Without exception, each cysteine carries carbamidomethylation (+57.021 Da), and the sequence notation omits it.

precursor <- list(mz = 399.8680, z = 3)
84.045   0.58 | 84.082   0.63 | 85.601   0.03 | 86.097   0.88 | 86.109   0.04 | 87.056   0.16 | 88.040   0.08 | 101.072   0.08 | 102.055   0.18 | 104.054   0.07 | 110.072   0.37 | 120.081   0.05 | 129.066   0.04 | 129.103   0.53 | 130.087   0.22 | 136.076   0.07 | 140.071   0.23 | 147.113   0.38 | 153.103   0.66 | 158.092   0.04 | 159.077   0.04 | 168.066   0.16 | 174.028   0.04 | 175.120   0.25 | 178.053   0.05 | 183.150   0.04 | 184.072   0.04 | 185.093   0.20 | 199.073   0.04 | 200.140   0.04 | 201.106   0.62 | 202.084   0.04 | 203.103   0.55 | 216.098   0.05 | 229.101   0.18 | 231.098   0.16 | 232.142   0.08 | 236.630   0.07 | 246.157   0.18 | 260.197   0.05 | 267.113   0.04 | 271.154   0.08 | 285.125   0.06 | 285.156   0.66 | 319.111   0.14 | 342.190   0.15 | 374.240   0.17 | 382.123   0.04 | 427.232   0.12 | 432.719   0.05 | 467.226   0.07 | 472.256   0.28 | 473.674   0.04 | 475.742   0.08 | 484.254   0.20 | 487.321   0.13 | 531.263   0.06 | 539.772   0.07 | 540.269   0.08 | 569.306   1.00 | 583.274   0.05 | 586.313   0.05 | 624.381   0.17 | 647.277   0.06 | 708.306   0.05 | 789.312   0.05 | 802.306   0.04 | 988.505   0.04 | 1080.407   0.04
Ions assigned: 147.113 is y1 +K, 260.197 is y2 +L, 374.240 is y3 +N, 487.321 is y4 +I, 624.381 is y5 +H, 427.232 is y7++ +ND, 285.156 is y7+++, 484.254 is y8++ +N, 231.098 is b2 +TE, 129.103 is y1-H2O, 130.087 is y1-NH3, 475.742 is y8-NH3++, 539.772 is y9-H2O++, 540.269 is y9-NH3++, 203.103 is a2, 84.045 is imm E-H2O, 84.082 is imm K-NH3, 86.097 is imm L/I, 87.056 is imm N, 88.040 is imm D, 102.055 is imm E, 110.072 is imm H
Sequence: TENNDHINLK (low); TENN[Deamidated]NHINLK (very low); TENNN[Deamidated]HINLK (very low)
Precursor neutral mass: 1196.582 Da

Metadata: The analysed material came from Homo sapiens. Recorded for this sample: treatment: SP1 motif DNA; method: label-free; reduction/alkylation: DTT and iodoacetamide. Peptides were generated by digestion with trypsin. Peptides were fragmented with HCD.